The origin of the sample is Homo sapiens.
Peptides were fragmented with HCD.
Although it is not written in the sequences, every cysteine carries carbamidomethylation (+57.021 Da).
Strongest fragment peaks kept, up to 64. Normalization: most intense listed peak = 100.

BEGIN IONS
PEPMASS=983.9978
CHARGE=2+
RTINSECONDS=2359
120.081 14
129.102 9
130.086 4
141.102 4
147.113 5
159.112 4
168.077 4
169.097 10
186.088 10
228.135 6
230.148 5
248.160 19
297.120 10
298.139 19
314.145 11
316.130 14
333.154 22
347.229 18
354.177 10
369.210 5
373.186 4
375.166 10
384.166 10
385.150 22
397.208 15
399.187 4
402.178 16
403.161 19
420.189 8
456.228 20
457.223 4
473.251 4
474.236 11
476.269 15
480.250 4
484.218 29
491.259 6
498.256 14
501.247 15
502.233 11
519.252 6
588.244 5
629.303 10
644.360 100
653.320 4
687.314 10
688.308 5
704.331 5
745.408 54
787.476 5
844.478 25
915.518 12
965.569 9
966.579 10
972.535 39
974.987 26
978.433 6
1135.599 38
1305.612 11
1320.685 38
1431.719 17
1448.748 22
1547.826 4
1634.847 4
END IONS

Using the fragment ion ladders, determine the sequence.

A precursor at m/z 983.9978 with charge 2+ means a neutral mass of 1965.981 Da.

y-ion series, C-terminus onward, starting at 19.018 (water plus a proton):
y1 147.113: +128.095 = K
y2 248.160: +101.047 = T
y3 347.229: +99.069 = V
y4 476.269: +129.040 = E
y6 644.360: +168.091 = a gap that may be A + P (this step gives no order)
y7 745.408: +101.048 = T
y8 844.478: +99.070 = V
y9 915.518: +71.040 = A
y10 972.535: +57.017 = G
y11 1135.599: +163.064 = Y
y13 1320.685: +185.086 = a gap that may be A + N, or G + Q (this step gives no order)
y14 1448.748: +128.063 = Q
y15 1547.826: +99.078 = V
y16 1634.847: +87.021 = S
Intact peptide (MH+) less the final y ion: 332.14 = a gap that this step does not resolve

Starting from a proton (1.007), the b series reads from the N-terminus:
b2 186.088: +185.081 = a gap that may be A + N, or G + Q (this step gives no order)
b3 333.154: +147.066 = F
b4 420.189: +87.035 = S
b5 519.252: +99.063 = V
b7 704.331: +185.079 = a gap that may be A + N, or G + Q (this step gives no order)

Joining the ladders at b 704.331 and y 1320.685: 57.02 = G
Joining the ladders at b 704.331 and y 1135.599: 128.07 = Q

Partial sequence: (185.081 Da)FSVQGQYGAVT(168.091 Da)EVTK.

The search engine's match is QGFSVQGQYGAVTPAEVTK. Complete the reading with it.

QG weighs 185.080, for the gap of 185.081.
PA weighs 168.090, for the gap of 168.091.
The whole peptide comes to 1965.980 Da, against 1965.981 measured.

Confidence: firm, 99%
Assigned peaks: immonium F 120.081, y1-H2O 129.102, y1-NH3 130.086, int PA-CO 141.102, y1 147.113, b2-H2O 168.077, int PA 169.097, b2 186.088, int VQ 228.135, y2-H2O 230.148, y2 248.160, int PAE 298.139, int QGQ 314.145, b3-NH3 316.130, b3 333.154, y3 347.229, int PAEV 397.208, int TPAE 399.187, b4-H2O 402.178, b4-NH3 403.161, b4 420.189, y4 476.269, a5 491.259, int PAEVT 498.256, b5-H2O 501.247, b5-NH3 502.233, b5 519.252, b6-H2O 629.303, y6 644.360, b7-NH3 687.314, b7 704.331, y7 745.408, y8 844.478, y9 915.518, y10 972.535, parent-H2O++ 974.987, b9-NH3 978.433, y11 1135.599, b13-H2O 1305.612, y13 1320.685, y14-NH3 1431.719, y14 1448.748, y15 1547.826, y16 1634.847